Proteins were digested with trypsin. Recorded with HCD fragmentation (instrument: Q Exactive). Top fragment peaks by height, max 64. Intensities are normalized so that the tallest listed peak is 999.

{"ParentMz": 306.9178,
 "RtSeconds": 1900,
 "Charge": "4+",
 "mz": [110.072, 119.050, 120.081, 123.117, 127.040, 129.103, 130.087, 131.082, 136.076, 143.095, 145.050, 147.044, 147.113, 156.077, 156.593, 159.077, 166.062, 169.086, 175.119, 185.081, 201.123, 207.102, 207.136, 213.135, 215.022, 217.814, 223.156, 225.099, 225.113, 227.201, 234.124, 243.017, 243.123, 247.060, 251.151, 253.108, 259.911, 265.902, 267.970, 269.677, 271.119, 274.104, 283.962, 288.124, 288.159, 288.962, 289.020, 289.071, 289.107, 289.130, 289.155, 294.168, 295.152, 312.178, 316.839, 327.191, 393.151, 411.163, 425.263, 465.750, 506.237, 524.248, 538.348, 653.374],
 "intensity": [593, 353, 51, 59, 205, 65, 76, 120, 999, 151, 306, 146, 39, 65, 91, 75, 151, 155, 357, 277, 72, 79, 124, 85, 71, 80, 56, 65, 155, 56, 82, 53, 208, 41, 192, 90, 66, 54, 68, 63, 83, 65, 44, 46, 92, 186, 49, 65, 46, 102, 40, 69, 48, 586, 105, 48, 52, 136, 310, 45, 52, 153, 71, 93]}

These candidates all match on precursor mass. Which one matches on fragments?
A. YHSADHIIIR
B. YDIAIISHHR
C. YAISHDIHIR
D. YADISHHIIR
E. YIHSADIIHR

The answer is YIHSADIIHR, option E. For the b and y ions, the match counts are 2 for A, 3 for B, 7 for C, 3 for D and 10 for E.

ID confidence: 99%
Peak annotations:
136.076 immonium Y
110.072 immonium H
312.178 y2
175.119 y1
425.263 y3
251.151 internal IH
411.163 internal HSAD
131.082 internal SA-CO
316.839 y8(3+)
653.374 y5
156.593 y2(2+)
213.135 y3(2+)
159.077 internal SA
538.348 y4
294.168 y2-H2O
274.104 internal SAD
225.099 internal HS
269.677 y4(2+)
223.156 internal IH-CO
327.191 y5(2+)
295.152 y2-NH3
465.750 y8-H2O(2+)